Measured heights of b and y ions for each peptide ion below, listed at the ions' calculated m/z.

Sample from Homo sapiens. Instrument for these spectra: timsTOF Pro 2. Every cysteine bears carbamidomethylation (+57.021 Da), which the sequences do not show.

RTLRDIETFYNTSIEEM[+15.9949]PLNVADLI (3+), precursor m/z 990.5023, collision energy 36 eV
245.186 39 y2
360.213 44 y3
431.250 56 y4
442.751 57 b7 2+
493.275 42 b8 2+
530.318 38 y5
566.809 36 b9 2+
644.361 26 y6
648.341 58 b10 2+
705.362 35 b11 2+
755.886 33 b12 2+
757.445 20 y7
799.402 62 b13 2+
854.498 100 y8
855.944 54 b14 2+
920.465 56 b15 2+
984.987 39 b16 2+
1001.534 12 y9
1058.504 57 b17 2+
1130.576 20 y10
1163.573 26 b19 2+
1220.594 34 b20 2+
1259.619 48 y11
1270.129 50 b21 2+
1305.647 44 b22 2+
1363.161 26 b23 2+
1419.703 33 b24 2+

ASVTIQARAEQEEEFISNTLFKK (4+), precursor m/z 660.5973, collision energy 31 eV
275.208 76 y2
359.193 100 b4
422.276 80 y3
549.321 78 y9 2+
750.451 36 y6
771.873 51 b14 2+
806.914 74 y13 2+
837.483 76 y7
845.408 95 b15 2+
950.567 39 y8
1020.523 56 y17 2+
1084.553 82 y18 2+
1097.635 62 y9
1413.697 28 b13
1484.763 43 y12

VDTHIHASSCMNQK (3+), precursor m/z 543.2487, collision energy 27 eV
352.180 62 b6 2+
384.162 82 y6 2+
387.698 54 b7 2+
389.214 62 y3
427.678 54 y7 2+
431.214 100 b8 2+
453.209 53 b4
463.197 39 y8 2+
520.255 48 y4
531.726 57 y9 2+
554.746 70 b10 2+
566.293 39 b5
588.268 80 y10 2+
656.798 5 y11 2+
703.352 33 b6
707.322 57 y12 2+
764.835 79 y13 2+
767.317 57 y6
854.349 24 y7
925.387 38 y8
948.453 12 b9
1062.446 43 y9
1175.530 43 y10
1353.567 27 b12

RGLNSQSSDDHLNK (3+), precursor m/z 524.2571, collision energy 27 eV
371.180 59 y6 2+
372.193 69 b7 2+
374.240 41 y3
414.696 79 y7 2+
441.257 46 b4
458.212 70 y8 2+
511.299 24 y4
528.289 30 b5
599.266 100 b11 2+
626.326 38 y5
655.808 46 b12 2+
656.347 52 b6
712.829 14 b13 2+
741.353 84 y6
828.385 46 y7
915.417 87 y8
945.438 30 b9
1043.475 36 y9
1060.465 48 b10
1130.507 49 y10
1197.524 13 b11

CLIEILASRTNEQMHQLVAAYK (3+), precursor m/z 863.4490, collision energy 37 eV
274.122 55 b2
516.249 85 b4
629.333 69 b5
716.356 84 y12 2+
742.417 29 b6
766.880 100 y13 2+
888.447 54 y15 2+
929.520 44 y8
962.972 69 b16 2+
1069.048 84 b18 2+
1101.570 58 y19 2+
1221.617 55 b21 2+

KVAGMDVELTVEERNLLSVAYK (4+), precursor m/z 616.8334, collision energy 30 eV
381.213 34 y3
487.270 36 b5
522.773 42 b10 2+
532.317 46 y9 2+
567.314 23 y5
602.297 28 b6
661.359 35 y11 2+
680.398 69 y6
701.365 37 b7
710.893 25 y12 2+
761.417 100 y13 2+
817.959 47 y14 2+
830.408 61 b8
882.481 53 y15 2+
907.525 8 y8
943.492 53 b9
1044.539 23 b10